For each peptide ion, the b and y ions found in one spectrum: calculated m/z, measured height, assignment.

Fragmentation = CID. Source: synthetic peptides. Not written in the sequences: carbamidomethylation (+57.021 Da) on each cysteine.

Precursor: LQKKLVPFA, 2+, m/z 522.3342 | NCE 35
237.123:9% y2
242.150:17% b2
334.176:75% y3
370.245:3% b3
401.763:2% y7(2+)
404.276:4% b7(2+)
433.245:10% y4
465.792:30% y8(2+)
477.810:49% b8(2+)
498.340:5% b4
611.424:10% b5
674.424:16% y6
710.492:100% b6
802.519:54% y7
807.545:4% b7
930.577:3% y8

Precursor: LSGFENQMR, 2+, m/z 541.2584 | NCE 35
175.119:8% y1
201.123:19% b2
258.145:3% b3
306.159:26% y2
339.155:2% y5(2+)
405.213:12% b4
412.690:3% y6(2+)
434.218:13% y3
441.200:26% y7(2+)
484.716:55% y8(2+)
534.256:11% b5
548.261:35% y4
648.299:5% b6
677.304:67% y5
776.357:5% b7
824.372:16% y6
881.393:100% y7
907.398:8% b8
968.425:24% y8

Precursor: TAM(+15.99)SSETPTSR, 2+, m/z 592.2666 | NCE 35
173.092:2% b2
175.119:6% y1
262.151:6% y2
320.127:3% b3
407.159:7% b4
460.251:54% y4
494.192:12% b5
506.224:100% y9(2+)
541.743:9% y10(2+)
561.299:41% y5
623.234:6% b6
690.342:38% y6
724.282:25% b7
777.374:22% y7
821.335:4% b8
864.406:28% y8
1009.414:7% b10
1011.441:8% y9
1082.478:1% y10

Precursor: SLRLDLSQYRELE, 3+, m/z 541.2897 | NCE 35
261.145:3% y2
349.713:3% b6(2+)
355.179:3% y5(2+)
390.187:1% y3
393.229:10% b7(2+)
419.209:11% y6(2+)
457.259:20% b8(2+)
462.725:8% y7(2+)
519.267:2% y8(2+)
546.288:8% y4
585.336:4% b5
616.841:6% b10(2+)
681.362:24% b11(2+)
698.420:11% b6
709.352:32% y5
711.373:5% y11(2+)
737.904:100% b12(2+)
785.452:8% b7
837.410:10% y6
913.510:4% b8
924.442:1% y7

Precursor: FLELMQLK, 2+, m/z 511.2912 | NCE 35
260.197:5% y2
261.160:32% b2
388.255:7% y3
390.202:14% b3
503.286:20% b4
519.296:14% y4
632.380:25% y5
634.327:4% b5
761.423:100% y6
762.385:33% b6
874.507:4% y7
875.470:5% b7